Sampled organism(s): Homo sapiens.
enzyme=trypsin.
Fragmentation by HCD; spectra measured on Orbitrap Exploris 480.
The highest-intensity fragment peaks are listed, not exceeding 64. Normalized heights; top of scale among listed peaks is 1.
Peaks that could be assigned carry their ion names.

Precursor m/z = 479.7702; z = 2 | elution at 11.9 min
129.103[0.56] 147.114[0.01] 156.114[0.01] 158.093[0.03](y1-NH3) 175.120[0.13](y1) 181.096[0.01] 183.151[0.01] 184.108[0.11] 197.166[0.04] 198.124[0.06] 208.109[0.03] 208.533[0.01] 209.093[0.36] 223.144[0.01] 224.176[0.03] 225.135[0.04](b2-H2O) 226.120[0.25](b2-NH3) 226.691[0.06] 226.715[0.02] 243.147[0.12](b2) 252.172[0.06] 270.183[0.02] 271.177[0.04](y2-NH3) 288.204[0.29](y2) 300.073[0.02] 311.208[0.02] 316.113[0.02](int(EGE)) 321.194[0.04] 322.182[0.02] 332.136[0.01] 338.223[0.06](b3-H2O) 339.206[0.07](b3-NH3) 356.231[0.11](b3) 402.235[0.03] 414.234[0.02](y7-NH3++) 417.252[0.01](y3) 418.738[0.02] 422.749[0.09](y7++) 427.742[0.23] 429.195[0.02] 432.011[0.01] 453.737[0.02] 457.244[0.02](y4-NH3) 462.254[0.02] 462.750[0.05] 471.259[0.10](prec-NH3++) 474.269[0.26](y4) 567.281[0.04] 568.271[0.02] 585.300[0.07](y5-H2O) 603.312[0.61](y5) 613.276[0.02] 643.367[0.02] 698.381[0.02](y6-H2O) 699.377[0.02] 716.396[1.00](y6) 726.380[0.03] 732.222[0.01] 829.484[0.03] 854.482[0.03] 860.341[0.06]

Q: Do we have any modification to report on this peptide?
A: Modifications to report: none.

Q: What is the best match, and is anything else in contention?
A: NKLEGEIR
Match confidence: firm, 99%

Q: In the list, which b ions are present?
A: b2 and b3.